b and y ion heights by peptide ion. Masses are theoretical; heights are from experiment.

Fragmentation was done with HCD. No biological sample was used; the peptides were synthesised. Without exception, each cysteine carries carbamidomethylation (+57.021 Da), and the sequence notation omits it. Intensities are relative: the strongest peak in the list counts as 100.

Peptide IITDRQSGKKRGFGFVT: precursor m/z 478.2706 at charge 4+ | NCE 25
120.066	38	y1
219.134	2	y2
227.175	7	b2
364.208	1	b6^2+
443.250	1	b4
515.627	1	b14^3+
528.286	1	y14^3+
561.969	35	y15^3+
564.650	66	b15^3+
592.333	3	y11^2+
597.672	100	b16^3+
599.351	1	b5
599.664	14	y16^3+
783.415	11	y7
791.926	1	y14^2+
846.471	14	b15^2+

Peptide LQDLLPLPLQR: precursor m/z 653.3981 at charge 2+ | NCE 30
175.119	4	y1
242.150	15	b2
357.177	31	b3
418.771	1	y7^2+
470.261	20	b4
513.314	8	y4
583.345	6	b5
626.398	2	y5
723.451	100	y6
836.535	17	y7
949.619	6	y8
1064.646	21	y9

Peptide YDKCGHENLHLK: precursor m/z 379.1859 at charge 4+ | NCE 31
147.113	100	y1
199.132	11	y3^2+
255.674	4	y4^2+
260.197	61	y2
279.098	15	b2
297.500	9	y7^3+
312.695	3	y5^2+
369.850	6	y9^3+
377.216	5	y6^2+
381.155	11	b6^2+
397.256	37	y3
412.549	31	y10^3+
445.677	9	b7^2+
445.746	31	y7^2+
450.891	56	y11^3+
474.257	21	y8^2+
502.698	25	b8^2+
510.340	14	y4
554.272	70	y9^2+
618.319	6	y10^2+
624.383	23	y5
753.425	27	y6
761.304	4	b6
890.484	3	y7

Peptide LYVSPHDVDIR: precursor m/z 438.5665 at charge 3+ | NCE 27
175.119	11	y1
277.155	21	b2
288.203	100	y2
377.696	36	y6^2+
426.222	79	y7^2+
469.738	12	y8^2+
502.298	6	y4
519.272	26	y9^2+
600.804	15	y10^2+
617.325	22	y5
754.384	9	y6
851.437	19	y7
938.469	7	y8

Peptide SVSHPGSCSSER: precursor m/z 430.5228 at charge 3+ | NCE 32
175.119	15	y1
187.108	11	b2
304.162	3	y2
391.194	10	y3
411.199	2	b4
440.185	21	y8^2+
478.226	19	y4
508.714	2	y9^2+
552.230	5	y10^2+
565.273	1	b6
601.765	1	y11^2+
638.256	5	y5
652.305	2	b7
725.288	6	y6
782.310	15	y7
879.362	100	y8

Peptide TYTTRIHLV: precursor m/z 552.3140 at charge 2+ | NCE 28
118.086	1	y1
231.170	29	y2
265.118	26	b2
366.166	4	b3
368.229	12	y3
420.259	11	y7^2+
437.233	99	b7^2+
481.313	2	y4
493.775	71	b8^2+
501.790	13	y8^2+
623.315	11	b5
637.414	4	y5
736.399	26	b6
738.462	20	y6
839.510	100	y7
873.458	63	b7
986.542	2	b8
1002.573	6	y8

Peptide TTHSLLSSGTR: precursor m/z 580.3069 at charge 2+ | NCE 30
175.119	4	y1
203.103	5	b2
333.188	2	y3
340.162	14	b3
420.220	5	y4
427.194	10	b4
479.259	100	y9^2+
507.252	22	y5
529.783	9	y10^2+
540.278	8	b5
620.336	47	y6
653.362	4	b6
733.420	27	y7
820.452	68	y8

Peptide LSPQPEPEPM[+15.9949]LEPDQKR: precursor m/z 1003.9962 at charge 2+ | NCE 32
175.119	9	y1
426.235	11	b4
431.272	13	y3
565.287	17	y9^2+
643.352	27	y5
652.330	11	b6
678.335	37	y11^2+
772.395	7	y6
791.383	98	y13^2+
878.425	7	b8
885.479	3	y7
903.938	100	y15^2+
947.454	14	y16^2+
1129.567	27	y9
1355.662	36	y11
1581.758	26	y13

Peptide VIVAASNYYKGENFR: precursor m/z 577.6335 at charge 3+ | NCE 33
175.119	24	y1
213.160	73	b2
283.140	5	y4^2+
312.228	7	b3
322.187	4	y2
436.230	13	y3
457.230	3	y7^2+
538.762	15	y8^2+
565.273	4	y4
595.783	10	y9^2+
622.294	42	y5
639.299	27	y10^2+
674.818	47	y11^2+
710.336	72	y12^2+
750.389	25	y6
759.870	100	y13^2+
816.412	8	y14^2+
913.453	25	y7
1076.516	16	y8
1190.559	6	y9
1277.591	6	y10
1348.628	4	y11